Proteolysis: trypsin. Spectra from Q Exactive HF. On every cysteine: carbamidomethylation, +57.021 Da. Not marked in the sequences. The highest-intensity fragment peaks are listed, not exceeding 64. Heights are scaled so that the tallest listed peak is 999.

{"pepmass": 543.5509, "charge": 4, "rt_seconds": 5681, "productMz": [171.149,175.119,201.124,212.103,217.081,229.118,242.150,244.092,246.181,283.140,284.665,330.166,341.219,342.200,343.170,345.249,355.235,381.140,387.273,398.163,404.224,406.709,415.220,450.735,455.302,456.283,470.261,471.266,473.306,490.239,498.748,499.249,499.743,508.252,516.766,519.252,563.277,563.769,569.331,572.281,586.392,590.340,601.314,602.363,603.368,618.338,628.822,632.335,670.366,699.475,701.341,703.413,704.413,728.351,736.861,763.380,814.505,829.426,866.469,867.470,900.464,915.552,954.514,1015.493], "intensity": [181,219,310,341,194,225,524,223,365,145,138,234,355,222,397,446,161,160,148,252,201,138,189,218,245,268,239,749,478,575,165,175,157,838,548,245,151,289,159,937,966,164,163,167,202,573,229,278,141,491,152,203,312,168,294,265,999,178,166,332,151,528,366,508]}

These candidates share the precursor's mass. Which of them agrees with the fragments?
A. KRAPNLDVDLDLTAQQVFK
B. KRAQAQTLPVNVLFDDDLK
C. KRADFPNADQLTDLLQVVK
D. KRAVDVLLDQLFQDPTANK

KRADFPNADQLTDLLQVVK, listed as C. The matched b and y ions number 0 for A, 1 for B, 18 for C and 1 for D.

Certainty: 99%
Explained peaks:
201.124,internal DL-CO
212.103,internal PN
217.081,internal TD
229.118,internal DL
242.150,internal QL
244.092,internal DQ
246.181,y2
283.140,internal PNA
330.166,internal LTD
341.219,internal LQV
342.200,internal DLL
343.170,internal RAD
345.249,y3
355.235,internal LLQ
406.709,b7-NH3^2
415.220,b7^2
450.735,b8^2
456.283,y4-NH3
470.261,internal DLLQ
471.266,b4
473.306,y4
490.239,internal RADF
499.249,b9-H2O^2
499.743,b9-NH3^2
508.252,b9^2
563.277,b10-H2O^2
563.769,b10-NH3^2
572.281,b10^2
586.392,y5
590.340,a5
601.314,b5-NH3
618.338,b5
628.822,b11^2
699.475,y6
728.351,b13-NH3^2
736.861,b13^2
814.505,y7
829.426,b7
900.464,b8
915.552,y8
954.514,b17-H2O^2
1015.493,b9